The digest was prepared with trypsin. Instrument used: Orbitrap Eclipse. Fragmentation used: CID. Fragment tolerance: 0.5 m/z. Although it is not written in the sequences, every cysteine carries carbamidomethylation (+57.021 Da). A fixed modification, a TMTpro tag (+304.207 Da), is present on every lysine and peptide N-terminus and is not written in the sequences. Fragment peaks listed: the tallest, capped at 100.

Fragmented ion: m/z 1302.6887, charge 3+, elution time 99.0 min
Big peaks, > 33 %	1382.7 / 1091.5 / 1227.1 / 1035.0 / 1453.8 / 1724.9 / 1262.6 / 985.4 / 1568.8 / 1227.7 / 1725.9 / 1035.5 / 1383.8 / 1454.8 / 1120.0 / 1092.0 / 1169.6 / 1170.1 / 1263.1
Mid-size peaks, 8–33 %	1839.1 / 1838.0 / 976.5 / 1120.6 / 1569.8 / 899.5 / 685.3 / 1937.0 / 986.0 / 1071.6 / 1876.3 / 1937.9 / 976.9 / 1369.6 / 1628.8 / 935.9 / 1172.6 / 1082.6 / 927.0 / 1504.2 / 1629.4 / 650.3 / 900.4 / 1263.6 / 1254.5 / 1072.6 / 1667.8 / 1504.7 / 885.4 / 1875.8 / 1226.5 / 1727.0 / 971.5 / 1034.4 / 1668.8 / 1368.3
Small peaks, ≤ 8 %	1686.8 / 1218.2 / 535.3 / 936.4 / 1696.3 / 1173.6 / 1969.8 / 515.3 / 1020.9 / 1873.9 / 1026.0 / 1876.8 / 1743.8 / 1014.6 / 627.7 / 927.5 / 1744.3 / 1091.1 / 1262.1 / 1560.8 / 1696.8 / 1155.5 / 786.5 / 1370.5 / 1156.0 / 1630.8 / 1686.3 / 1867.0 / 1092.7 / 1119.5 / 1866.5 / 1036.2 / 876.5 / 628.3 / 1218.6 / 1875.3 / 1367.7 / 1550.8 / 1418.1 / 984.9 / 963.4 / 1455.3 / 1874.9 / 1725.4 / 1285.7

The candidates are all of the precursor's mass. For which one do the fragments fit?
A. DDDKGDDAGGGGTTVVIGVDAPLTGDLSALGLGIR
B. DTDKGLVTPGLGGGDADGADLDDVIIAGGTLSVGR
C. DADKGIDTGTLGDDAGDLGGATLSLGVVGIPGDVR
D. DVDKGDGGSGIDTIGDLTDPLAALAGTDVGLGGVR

A, namely DDDKGDDAGGGGTTVVIGVDAPLTGDLSALGLGIR.

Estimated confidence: 99%
Peak labels: 515.3 = y5, 628.3 = y6, 786.5 = y8, 899.5 = y9, 1014.6 = y10, 1071.6 = y11, 1172.6 = y12, 1285.7 = y13, 1382.7 = y14, 1453.8 = y15, 1568.8 = y16, 1667.8 = y17, 1838.0 = y19, 1937.0 = y20, 1628.8 = y32²⁺, 1686.3 = y33²⁺, 1743.8 = y34²⁺, 535.3 = b2, 650.3 = b3, 1082.6 = b4, 1254.5 = b6, 627.7 = b6²⁺, 1369.6 = b7, 685.3 = b7²⁺, 885.4 = b13²⁺, 935.9 = b14²⁺, 1969.8 = b15, 985.4 = b15²⁺, 1035.0 = b16²⁺, 1091.5 = b17²⁺, 1169.6 = b19²⁺, 1227.1 = b20²⁺, 1262.6 = b21²⁺, 1367.7 = b23²⁺, 1418.1 = b24²⁺, 1504.2 = b26²⁺, 1560.8 = b27²⁺, 1696.3 = b30²⁺, 1867.0 = b34²⁺, 1155.5 = y12-NH3, 1550.8 = y16-H2O, 1218.2 = b20-H2O²⁺, 1630.8 = b29-H2O²⁺, 1120.0 = b18²⁺ or y23²⁺, 1724.9 = y18 or b31²⁺, 900.4 = y9+i, 1072.6 = y11+i, 1173.6 = y12+i, 1370.5 = b7+i, 1383.8 = y14+i, 1454.8 = y15+i, 1569.8 = y16+i, 1839.1 = y19+i, 1937.9 = y20+i